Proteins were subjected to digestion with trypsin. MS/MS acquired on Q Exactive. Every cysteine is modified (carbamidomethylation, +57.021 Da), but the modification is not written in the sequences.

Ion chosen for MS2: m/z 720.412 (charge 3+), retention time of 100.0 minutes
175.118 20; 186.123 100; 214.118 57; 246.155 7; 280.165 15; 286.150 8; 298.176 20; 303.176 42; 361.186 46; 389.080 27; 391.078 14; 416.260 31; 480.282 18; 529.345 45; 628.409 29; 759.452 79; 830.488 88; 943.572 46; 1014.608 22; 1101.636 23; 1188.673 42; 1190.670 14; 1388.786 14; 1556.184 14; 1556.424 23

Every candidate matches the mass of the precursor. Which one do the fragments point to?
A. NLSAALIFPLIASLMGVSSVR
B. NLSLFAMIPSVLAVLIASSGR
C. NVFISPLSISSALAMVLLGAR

Answer: C (NVFISPLSISSALAMVLLGAR).

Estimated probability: 99%
Peaks accounted for:
- y1 +R, 175.12
- y2 +A, 246.16
- y3 +G, 303.18
- y4 +L, 416.26
- y5 +L, 529.35
- y6 +V, 628.41
- y7 +M, 759.45
- y8 +A, 830.49
- y9 +L, 943.57
- y10 +A, 1014.61
- y11 +S, 1101.64
- y12 +S, 1188.67
- y14 +SI, 1388.79
- b2 +NV, 214.12
- b3 +F, 361.19
- y3-NH3, 286.15
- a2, 186.12
- ISP-H2O internal, 280.17
- ISP internal, 298.18